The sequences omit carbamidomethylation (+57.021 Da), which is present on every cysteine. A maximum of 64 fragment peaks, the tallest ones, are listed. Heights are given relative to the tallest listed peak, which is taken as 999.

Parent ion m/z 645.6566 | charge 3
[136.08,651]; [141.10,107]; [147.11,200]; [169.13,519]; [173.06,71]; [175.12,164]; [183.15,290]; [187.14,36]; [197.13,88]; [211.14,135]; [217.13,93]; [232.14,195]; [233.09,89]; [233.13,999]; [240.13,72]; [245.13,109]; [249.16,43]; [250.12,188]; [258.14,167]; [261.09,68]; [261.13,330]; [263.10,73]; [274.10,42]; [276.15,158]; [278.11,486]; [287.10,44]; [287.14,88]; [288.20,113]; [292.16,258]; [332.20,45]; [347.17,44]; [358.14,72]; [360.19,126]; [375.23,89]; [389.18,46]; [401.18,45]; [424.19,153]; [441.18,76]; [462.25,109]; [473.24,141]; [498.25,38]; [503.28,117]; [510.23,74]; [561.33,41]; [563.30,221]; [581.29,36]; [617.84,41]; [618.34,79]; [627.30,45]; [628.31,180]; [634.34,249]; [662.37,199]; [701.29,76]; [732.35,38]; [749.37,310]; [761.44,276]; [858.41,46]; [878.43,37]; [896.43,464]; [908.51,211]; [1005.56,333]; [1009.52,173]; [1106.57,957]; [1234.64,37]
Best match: M[Oxidation]LYNYKPIFDATSVEK (99%)
Modifications: oxidation on M1 | Explained intensity: 66% | Backbone bonds with an ion: 13 of 15 | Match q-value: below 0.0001 | Species: Streptococcus mutans | Precursor neutral mass: 1933.948 Da | Order not fixed by the main ion series: M1-L2, N4-Y5
Annotation:
[136.08,651] Imm-Y; [141.10,107] unassigned; [147.11,200] y1; [169.13,519] unassigned; [173.06,71] unassigned; [175.12,164] unassigned; [183.15,290] internal PI-CO; [187.14,36] unassigned; [197.13,88] b2-CH4SO; [211.14,135] internal PI; [217.13,93] unassigned; [232.14,195] unassigned; [233.09,89] unassigned; [233.13,999] a2; [240.13,72] unassigned; [245.13,109] unassigned; [249.16,43] unassigned; [250.12,188] internal YN-CO; [258.14,167] y2-H2O; [261.09,68] unassigned; [261.13,330] b2; [263.10,73] internal FD; [274.10,42] unassigned; [276.15,158] y2; [278.11,486] internal YN; [287.10,44] unassigned; [287.14,88] unassigned; [288.20,113] unassigned; [292.16,258] internal YK; [332.20,45] unassigned; [347.17,44] unassigned; [358.14,72] unassigned; [360.19,126] b3-CH4SO; [375.23,89] y3; [389.18,46] unassigned; [401.18,45] unassigned; [424.19,153] b3; [441.18,76] internal YNY; [462.25,109] y4; [473.24,141] internal PIFD; [498.25,38] unassigned; [503.28,117] unassigned; [510.23,74] unassigned; [561.33,41] unassigned; [563.30,221] y5; [581.29,36] unassigned; [617.84,41] y11^2+; [618.34,79] unassigned; [627.30,45] unassigned; [628.31,180] unassigned; [634.34,249] y6; [662.37,199] unassigned; [701.29,76] b5; [732.35,38] y7-NH3; [749.37,310] y7; [761.44,276] unassigned; [858.41,46] unassigned; [878.43,37] y8-H2O; [896.43,464] y8; [908.51,211] unassigned; [1005.56,333] unassigned; [1009.52,173] y9; [1106.57,957] y10; [1234.64,37] unassigned
Likely interfering peptide: DGNPFVTAETLK/2 at m/z 646.33, with b2 (173.06), b3 (287.10), y5 (561.33), y6 (662.37), y7 (761.44), y8 (908.51), y9 (1005.56)

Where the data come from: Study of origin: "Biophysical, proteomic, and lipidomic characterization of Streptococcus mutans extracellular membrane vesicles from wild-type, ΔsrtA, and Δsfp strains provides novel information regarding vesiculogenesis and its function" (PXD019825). Organism: Streptococcus mutans serotype C. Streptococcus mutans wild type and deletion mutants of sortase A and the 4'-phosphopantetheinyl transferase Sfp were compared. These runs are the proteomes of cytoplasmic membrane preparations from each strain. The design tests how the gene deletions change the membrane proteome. Sample conditions: material: cytoplasmic membrane; medium: Terleckyj defined medium; genotype: srtA deletion. Proteolytic enzyme: trypsin. For these measurements the instrument was Q Exactive HF.